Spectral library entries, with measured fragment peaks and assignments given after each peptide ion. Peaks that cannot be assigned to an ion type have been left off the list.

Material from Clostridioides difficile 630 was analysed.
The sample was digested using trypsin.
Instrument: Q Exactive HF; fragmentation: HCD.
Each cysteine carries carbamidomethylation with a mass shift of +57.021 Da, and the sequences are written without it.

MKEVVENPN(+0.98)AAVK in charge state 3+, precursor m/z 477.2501
716.3665 (12) b_6
600.3356 (100) y_6
587.3245 (18) b_5
559.3292 (7) a_5
503.2834 (46) y_5
488.2554 (27) b_4
460.2591 (7) a_4
456.2811 (8) KEVV internal
454.2301 (16) PN(+0.98)AAV internal
389.1866 (17) b_3
388.2552 (32) y_4
371.1739 (8) b_3-H2O
357.2148 (7) KEV internal
355.1603 (16) PN(+0.98)AA internal
317.2197 (13) y_3
300.6715 (53) y_6++
284.1228 (12) PN(+0.98)A internal
260.1435 (10) b_2
258.1093 (13) N(+0.98)AA internal
246.1818 (15) y_2
147.1131 (36) y_1
130.0867 (20) y_1-NH3
129.1025 (80) y_1-H2O
104.0536 (12) immonium M
102.0557 (23) immonium E
Match probability: 99%

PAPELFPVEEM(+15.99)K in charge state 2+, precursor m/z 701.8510
1008.5035 (25) y_8
895.4282 (38) y_7
831.4276 (29) y_7-CH4SO
748.3534 (100) y_6
730.3538 (5) y_6-H2O
617.8021 (14) y_10++
552.2334 (7) y_4
508.2795 (5) b_5
487.2581 (18) PELF internal
480.2837 (6) a_5
395.1928 (6) b_4
340.1873 (60) PEL internal
298.1394 (5) APE internal
294.1464 (17) y_2
169.0975 (46) b_2
147.1130 (32) y_1
141.1022 (53) a_2
130.0866 (24) y_1-NH3
129.1024 (45) y_1-H2O
120.0812 (53) immonium F
102.0553 (5) immonium E
Match probability: 99%

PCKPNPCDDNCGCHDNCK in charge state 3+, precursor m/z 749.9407
1279.4235 (7) y_10
1164.4053 (8) y_9
995.8643 (11) y_16++
931.8157 (32) y_15++
890.3245 (27) y_7
883.2899 (9) y_14++
833.2940 (7) y_6
826.2704 (83) y_13++
817.7591 (32) y_13-NH3++
817.2667 (6) y_13-H2O++
673.2703 (26) y_5
597.2834 (13) b_5
582.6987 (8) y_9++
536.2127 (20) y_4
488.1436 (10) PCDD internal
421.1852 (22) y_3
386.1867 (26) b_3
307.1453 (9) y_2
289.1335 (45) y_2-H2O
258.0909 (100) b_2
230.0961 (67) a_2
212.1024 (26) PN internal
184.1081 (6) PN-CO internal
147.1124 (5) y_1
133.0433 (9) immonium C(cam)
129.1023 (52) y_1-H2O
Match probability: 99%